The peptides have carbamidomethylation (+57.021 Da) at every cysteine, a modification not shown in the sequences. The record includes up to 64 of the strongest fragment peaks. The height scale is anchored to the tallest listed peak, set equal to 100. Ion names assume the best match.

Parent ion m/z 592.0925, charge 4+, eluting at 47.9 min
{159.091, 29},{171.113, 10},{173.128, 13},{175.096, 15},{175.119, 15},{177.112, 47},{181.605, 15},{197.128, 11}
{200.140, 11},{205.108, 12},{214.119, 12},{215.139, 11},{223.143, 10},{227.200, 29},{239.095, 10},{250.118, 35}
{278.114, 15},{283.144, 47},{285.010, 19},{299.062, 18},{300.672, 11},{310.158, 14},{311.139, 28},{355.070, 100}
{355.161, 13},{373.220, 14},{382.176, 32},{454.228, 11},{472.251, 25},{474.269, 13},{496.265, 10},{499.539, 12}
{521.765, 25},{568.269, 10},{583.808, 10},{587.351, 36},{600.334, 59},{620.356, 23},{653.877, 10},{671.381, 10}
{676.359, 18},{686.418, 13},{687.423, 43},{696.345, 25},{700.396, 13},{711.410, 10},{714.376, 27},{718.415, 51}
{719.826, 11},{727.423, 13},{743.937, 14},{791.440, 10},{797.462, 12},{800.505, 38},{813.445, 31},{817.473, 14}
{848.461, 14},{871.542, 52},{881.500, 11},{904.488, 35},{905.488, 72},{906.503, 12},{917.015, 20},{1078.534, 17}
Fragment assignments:
600.334 → y6
300.672 → y6++
714.376 → y7 +N
813.445 → y8 +V
797.462 → b8
620.356 → b12++
727.423 → b14++ +LT
718.415 → b14-H2O++
Top candidate: DGAGKRVLIISELTVVNPGAEVK
Certainty: 90%
Next best: none close
Mods: none
Chemical formula: C104H181N29O33
Monoisotopic mass: 2364.3377 Da
Precursor mass error: +1.4 ppm
Matched intensity: 16%
Backbone bonds with an ion: 6 of 22
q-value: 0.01
Taxon: Drosophila melanogaster
Precursor neutral mass: 2364.341 Da
Residues whose order the peaks leave open: D1-L8, I9-E12, L13-T14, P18-K23
Likely also present: YFALVLTPTR (2+), giving y1 175.119, b2 311.139, y3 373.220, b3 382.176, y4 474.269, y5 587.351, y6 686.418

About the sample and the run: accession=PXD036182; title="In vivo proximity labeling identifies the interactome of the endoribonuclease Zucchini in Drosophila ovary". The sample originates from Drosophila melanogaster. Experimental condition: material: ovary; extract: streptavidin-enriched biotinylated peptides. Proteins were digested with trypsin. Spectra from Orbitrap Eclipse, fragmentation method HCD.